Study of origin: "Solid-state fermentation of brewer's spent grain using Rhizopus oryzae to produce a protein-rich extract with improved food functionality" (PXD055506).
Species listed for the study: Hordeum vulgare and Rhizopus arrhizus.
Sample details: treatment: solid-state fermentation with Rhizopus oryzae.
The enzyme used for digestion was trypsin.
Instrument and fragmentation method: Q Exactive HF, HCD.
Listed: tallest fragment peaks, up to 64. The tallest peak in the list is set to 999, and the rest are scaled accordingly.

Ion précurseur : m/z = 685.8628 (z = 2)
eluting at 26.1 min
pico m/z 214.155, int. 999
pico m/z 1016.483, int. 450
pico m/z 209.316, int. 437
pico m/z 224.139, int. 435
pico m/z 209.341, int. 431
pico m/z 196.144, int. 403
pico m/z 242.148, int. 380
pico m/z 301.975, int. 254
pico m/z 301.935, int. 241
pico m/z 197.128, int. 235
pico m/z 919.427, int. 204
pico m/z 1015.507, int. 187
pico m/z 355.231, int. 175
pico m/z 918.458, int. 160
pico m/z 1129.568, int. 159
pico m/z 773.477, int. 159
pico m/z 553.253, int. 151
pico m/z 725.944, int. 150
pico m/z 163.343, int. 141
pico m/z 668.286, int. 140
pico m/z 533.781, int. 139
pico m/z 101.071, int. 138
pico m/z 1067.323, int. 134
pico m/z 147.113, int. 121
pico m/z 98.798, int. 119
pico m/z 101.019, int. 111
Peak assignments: 147.113 -> y1 +K | 919.427 -> y9 | 1016.483 -> y10 +P | 1129.568 -> y11 +L | 242.148 -> b2 +QI | 355.231 -> b3 +L | 224.139 -> b2-H2O | 101.071 -> a1 | 214.155 -> a2
Ranked matches:
1. QILPPGSVDN[+0.9840]TTK	0.70
Precursor neutral mass: 1369.711 Da